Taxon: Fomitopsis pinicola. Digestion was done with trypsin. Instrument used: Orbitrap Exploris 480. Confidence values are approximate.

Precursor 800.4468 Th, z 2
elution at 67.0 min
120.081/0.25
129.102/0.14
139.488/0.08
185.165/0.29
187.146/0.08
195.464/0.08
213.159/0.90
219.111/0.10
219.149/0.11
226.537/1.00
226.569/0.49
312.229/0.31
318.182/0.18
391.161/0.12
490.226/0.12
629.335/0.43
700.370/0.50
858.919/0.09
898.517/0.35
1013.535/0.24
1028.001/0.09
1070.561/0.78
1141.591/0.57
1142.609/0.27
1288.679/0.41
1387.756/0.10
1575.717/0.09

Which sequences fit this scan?
VLVFAGDVVAPAQSAR (99%)

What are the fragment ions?
120.081 [Imm-F]; 185.165 [a2]; 213.159 [b2]; 219.111 [internal FA]; 312.229 [b3]; 318.182 [internal VFA]; 391.161 [internal FAGD]; 629.335 [y6]; 700.370 [y7]; 898.517 [y9]; 1013.535 [y10]; 1070.561 [y11]; 1141.591 [y12]; 1288.679 [y13]; 1387.756 [y14]

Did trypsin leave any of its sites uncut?
Count: 0.

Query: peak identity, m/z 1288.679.
The signal at m/z 1288.679 corresponds to y13, namely the last 13 residues (FAGDVVAPAQSAR), charge 1+.

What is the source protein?
FAD-binding domain-containing protein (FOMPIDRAFT_1159493, S8ED85, Fomitopsis schrenkii), residues 474 to 489.